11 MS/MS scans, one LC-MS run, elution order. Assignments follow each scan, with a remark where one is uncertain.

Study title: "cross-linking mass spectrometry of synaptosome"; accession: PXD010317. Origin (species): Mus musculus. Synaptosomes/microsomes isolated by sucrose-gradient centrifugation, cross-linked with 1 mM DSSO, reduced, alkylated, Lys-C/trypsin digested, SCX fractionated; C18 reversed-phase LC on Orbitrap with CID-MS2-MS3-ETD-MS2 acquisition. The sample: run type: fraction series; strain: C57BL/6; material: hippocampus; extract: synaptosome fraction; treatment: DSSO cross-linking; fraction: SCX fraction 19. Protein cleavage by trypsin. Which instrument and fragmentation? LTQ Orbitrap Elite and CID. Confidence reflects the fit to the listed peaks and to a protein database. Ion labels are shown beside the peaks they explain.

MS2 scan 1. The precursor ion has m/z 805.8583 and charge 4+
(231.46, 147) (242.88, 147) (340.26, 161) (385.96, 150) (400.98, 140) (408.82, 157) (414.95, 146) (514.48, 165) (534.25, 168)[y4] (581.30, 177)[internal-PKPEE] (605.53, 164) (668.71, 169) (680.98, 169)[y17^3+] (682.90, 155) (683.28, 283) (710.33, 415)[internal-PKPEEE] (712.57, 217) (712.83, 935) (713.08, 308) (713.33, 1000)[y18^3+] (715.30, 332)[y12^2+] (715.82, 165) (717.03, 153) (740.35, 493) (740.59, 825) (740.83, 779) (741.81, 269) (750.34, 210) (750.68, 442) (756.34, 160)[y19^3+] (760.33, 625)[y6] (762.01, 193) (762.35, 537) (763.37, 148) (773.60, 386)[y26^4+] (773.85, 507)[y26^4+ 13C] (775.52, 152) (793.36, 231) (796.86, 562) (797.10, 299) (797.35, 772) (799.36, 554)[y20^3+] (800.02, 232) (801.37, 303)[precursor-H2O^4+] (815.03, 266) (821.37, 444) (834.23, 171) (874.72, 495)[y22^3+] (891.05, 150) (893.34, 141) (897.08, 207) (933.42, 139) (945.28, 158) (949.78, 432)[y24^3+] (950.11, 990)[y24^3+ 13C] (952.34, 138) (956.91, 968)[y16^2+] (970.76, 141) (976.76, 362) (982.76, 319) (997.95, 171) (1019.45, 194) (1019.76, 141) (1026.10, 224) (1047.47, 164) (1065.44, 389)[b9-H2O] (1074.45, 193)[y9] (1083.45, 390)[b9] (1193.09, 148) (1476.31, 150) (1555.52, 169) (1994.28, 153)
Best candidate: EDEPKPEEEPKPEEKPEEGQEPEEEEK
Reliability: fairly confident
Modifications: none
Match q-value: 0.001
Protein: Transcription elongation factor A protein-like 9 (Tceal9, Q9DD24)
Protein positions: 14-40
Precursor neutral mass: 3219.404 Da
Residues the ladder does not order: D2-E3, P4-K5, P6-E7, P12-K15, P16-E18, G19-E21, P22-E23, E24-K27

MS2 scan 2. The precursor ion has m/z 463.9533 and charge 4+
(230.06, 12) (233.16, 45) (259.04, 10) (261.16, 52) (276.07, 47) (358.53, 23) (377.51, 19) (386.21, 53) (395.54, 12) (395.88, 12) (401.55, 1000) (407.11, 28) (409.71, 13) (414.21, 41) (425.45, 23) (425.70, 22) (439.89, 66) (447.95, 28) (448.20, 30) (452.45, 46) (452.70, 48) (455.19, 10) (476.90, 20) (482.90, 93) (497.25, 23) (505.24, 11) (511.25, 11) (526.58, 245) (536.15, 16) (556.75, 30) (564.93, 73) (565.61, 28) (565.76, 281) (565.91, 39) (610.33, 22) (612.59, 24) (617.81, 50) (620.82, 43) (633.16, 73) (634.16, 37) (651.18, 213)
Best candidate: none found
Precursor neutral mass: 1851.784 Da

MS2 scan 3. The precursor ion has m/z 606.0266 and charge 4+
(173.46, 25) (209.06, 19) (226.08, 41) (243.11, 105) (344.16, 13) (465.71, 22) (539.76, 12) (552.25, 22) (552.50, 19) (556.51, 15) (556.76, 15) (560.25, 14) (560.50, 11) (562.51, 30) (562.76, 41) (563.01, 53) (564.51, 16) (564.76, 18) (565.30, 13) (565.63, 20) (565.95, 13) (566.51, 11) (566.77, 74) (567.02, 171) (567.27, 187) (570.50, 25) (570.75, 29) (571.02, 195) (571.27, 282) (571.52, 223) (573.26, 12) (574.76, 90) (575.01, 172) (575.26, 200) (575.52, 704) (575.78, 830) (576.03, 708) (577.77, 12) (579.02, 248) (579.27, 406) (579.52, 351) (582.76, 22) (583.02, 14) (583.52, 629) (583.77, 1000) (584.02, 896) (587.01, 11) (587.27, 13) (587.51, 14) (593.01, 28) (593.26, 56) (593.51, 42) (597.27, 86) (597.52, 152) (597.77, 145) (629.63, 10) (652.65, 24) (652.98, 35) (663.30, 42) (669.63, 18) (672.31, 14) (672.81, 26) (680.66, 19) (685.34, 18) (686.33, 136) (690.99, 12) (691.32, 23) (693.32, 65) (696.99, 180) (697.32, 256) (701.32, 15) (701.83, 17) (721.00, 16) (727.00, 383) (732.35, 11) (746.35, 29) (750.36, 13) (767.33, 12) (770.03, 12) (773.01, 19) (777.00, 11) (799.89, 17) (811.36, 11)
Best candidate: unassigned
Precursor neutral mass: 2420.077 Da

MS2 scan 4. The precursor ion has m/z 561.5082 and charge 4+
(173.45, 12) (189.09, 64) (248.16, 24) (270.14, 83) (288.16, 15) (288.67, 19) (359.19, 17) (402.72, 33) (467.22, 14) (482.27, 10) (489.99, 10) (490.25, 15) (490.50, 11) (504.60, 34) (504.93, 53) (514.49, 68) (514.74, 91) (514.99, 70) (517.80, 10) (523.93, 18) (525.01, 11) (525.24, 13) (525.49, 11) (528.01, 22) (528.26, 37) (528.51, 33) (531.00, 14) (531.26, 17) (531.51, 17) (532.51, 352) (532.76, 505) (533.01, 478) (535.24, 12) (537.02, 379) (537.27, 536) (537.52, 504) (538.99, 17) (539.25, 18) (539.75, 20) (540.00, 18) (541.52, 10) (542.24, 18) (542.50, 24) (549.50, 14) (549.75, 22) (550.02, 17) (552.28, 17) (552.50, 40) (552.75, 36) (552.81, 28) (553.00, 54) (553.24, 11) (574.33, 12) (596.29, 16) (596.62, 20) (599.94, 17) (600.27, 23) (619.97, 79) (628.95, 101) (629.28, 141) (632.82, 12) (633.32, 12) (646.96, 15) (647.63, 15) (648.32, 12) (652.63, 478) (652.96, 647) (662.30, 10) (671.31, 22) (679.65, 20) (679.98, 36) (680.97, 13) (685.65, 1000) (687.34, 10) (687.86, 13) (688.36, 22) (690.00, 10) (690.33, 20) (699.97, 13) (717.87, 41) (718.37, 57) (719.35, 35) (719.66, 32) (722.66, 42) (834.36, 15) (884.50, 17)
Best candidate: unassigned
Precursor neutral mass: 2242.004 Da

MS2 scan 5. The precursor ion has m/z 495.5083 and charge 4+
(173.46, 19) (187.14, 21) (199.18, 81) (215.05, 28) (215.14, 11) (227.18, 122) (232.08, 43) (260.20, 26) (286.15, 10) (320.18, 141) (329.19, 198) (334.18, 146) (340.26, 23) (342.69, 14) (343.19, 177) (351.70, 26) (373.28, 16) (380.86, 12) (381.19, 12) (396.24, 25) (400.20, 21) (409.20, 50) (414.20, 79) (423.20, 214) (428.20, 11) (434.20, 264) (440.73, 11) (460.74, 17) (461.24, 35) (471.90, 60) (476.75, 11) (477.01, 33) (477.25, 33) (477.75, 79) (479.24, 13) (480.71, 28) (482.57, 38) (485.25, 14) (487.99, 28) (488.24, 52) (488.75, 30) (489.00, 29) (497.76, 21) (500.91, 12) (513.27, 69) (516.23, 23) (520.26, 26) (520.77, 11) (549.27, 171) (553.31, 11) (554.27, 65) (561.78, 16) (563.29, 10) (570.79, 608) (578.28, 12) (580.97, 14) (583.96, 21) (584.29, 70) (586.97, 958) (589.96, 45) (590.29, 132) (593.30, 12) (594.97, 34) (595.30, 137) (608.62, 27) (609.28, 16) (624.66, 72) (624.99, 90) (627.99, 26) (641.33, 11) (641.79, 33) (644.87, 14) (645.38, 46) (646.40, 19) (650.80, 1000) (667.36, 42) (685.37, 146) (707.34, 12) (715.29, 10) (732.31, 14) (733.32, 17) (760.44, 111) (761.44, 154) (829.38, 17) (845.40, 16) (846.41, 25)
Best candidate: no peptide assigned
Precursor neutral mass: 1978.004 Da

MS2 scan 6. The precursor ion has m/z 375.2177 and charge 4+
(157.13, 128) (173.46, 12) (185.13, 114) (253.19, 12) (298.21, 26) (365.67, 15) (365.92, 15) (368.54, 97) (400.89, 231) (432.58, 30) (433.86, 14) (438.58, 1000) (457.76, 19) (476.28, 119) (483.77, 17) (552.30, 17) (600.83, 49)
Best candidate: no peptide assigned
Precursor neutral mass: 1496.842 Da

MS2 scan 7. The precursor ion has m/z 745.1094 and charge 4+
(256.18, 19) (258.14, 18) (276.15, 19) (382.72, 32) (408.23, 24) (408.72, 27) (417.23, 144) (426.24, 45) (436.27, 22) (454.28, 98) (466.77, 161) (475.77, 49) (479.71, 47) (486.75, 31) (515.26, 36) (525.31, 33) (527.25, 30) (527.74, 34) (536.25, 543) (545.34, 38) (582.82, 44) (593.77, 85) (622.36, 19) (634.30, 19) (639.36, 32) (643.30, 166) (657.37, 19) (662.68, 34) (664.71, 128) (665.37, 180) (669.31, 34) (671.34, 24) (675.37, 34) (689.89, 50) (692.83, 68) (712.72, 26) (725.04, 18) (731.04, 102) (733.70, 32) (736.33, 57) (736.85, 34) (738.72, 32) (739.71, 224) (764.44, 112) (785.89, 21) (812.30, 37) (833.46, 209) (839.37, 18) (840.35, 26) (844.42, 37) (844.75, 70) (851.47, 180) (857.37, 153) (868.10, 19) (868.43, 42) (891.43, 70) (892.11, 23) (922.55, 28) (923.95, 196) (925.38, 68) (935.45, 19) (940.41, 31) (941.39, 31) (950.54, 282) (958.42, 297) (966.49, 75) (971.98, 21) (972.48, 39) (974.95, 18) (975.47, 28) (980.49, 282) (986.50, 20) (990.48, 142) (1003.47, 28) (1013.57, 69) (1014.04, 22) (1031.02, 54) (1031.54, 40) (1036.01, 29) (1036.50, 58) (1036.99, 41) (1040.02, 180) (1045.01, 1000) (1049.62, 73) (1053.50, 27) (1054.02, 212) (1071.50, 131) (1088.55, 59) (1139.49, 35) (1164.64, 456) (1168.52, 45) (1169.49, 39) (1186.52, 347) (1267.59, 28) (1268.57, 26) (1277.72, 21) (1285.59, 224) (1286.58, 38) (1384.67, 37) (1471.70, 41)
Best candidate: unidentified
Precursor neutral mass: 2976.408 Da

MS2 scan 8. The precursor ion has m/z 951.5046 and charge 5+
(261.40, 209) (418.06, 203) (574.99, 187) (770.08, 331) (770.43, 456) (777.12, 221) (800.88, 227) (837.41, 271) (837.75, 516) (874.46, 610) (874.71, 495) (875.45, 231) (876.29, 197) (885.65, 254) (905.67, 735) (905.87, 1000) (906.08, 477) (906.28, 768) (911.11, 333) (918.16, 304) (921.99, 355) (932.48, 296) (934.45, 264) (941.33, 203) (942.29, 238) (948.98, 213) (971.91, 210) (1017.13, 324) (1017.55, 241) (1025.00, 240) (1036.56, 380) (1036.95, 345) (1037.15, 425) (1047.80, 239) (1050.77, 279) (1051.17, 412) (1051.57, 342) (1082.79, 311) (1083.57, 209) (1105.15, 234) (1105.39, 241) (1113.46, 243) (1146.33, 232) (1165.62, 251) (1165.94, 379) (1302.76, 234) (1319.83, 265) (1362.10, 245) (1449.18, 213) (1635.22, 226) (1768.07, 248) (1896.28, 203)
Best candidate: no peptide assigned
Precursor neutral mass: 4752.487 Da

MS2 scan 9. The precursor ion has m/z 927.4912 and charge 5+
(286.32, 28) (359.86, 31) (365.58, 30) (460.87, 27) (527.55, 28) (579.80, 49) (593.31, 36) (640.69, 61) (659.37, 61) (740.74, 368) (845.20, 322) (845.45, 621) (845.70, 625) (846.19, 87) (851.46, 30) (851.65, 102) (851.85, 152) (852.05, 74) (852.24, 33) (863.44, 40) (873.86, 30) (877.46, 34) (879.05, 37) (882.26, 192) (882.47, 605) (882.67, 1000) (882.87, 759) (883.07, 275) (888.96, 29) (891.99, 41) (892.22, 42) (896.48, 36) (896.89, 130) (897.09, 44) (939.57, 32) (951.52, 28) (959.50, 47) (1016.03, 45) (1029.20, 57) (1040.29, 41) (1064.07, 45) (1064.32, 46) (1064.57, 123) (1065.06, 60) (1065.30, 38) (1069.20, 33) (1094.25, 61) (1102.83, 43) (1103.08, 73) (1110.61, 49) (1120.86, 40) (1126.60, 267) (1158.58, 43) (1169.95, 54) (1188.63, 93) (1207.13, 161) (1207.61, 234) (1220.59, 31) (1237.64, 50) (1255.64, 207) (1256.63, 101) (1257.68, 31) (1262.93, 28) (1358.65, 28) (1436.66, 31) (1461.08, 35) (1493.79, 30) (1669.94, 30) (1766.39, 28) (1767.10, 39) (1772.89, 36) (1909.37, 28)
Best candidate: unknown
Precursor neutral mass: 4632.420 Da

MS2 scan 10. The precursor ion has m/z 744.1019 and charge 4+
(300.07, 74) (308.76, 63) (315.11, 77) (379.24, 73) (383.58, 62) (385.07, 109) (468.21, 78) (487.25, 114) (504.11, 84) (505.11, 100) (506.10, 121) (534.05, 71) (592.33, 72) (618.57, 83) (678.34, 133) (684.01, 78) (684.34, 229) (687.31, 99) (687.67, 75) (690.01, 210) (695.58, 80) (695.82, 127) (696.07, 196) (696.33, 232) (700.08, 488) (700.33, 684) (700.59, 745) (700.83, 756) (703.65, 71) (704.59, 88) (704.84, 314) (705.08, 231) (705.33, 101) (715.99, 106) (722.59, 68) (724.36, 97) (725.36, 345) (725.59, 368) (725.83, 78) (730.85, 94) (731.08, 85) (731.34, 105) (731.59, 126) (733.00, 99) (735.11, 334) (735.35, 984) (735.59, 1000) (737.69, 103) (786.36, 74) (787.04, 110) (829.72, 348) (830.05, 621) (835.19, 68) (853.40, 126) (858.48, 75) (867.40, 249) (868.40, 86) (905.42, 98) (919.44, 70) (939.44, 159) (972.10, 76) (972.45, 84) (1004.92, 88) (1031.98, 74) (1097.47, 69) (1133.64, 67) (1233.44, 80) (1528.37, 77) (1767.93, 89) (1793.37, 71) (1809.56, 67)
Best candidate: none found
Precursor neutral mass: 2972.378 Da

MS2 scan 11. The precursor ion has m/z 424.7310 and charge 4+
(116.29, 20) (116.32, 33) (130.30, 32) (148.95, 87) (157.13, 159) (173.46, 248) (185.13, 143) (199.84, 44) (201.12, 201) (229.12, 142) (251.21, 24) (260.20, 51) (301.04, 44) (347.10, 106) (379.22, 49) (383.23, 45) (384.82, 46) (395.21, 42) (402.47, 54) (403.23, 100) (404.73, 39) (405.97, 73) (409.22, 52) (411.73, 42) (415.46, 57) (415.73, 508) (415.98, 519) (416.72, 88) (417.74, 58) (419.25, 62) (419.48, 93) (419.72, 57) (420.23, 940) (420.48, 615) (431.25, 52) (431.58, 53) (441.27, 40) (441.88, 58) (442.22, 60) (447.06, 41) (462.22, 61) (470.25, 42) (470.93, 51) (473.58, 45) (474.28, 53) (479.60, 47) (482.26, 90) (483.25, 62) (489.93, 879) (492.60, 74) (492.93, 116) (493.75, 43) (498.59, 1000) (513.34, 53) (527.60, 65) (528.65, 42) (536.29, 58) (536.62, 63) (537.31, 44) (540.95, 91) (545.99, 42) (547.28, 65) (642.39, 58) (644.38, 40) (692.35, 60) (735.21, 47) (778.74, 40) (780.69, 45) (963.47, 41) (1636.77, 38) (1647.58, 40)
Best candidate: no confident match
Precursor neutral mass: 1694.895 Da